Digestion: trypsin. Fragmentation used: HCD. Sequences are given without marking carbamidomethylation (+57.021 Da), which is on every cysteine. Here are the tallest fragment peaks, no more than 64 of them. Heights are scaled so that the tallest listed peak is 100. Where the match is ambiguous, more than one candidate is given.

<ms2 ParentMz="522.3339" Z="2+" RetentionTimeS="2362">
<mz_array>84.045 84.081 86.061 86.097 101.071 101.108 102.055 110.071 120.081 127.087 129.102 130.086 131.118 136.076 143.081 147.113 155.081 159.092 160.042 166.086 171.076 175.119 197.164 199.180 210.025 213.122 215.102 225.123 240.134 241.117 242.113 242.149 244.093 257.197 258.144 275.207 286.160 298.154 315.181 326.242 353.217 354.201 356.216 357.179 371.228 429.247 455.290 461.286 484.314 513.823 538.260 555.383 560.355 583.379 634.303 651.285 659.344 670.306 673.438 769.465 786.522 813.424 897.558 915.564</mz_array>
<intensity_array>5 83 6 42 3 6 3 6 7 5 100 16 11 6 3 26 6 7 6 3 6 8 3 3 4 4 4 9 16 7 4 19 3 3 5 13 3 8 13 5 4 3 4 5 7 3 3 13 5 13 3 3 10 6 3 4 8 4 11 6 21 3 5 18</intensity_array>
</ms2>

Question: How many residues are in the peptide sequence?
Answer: The peptide is 8 residues long.

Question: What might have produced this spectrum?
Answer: {"KEIIVWKK": "near certain"}

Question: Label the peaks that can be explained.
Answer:
- 147.113: y1
- 275.207: y2
- 461.286: y3
- 560.355: y4
- 673.438: y5
- 786.522: y6
- 915.564: y7
- 258.144: b2
- 371.228: b3
- 484.314: b4
- 583.379: b5
- 769.465: b6
- 897.558: b7
- 129.102: y1-H2O
- 130.086: y1-NH3
- 257.197: y2-H2O
- 240.134: b2-H2O
- 241.117: b2-NH3
- 353.217: b3-H2O
- 354.201: b3-NH3
- 101.108: a1
- 555.383: a5
- 513.823: prec-NH3²⁺
- 326.242: int IIV
- 356.216: int EII
- 84.045: imm. E-H2O
- 84.081: imm. K-NH3
- 86.097: imm. L/I
- 102.055: imm. E
- 159.092: imm. W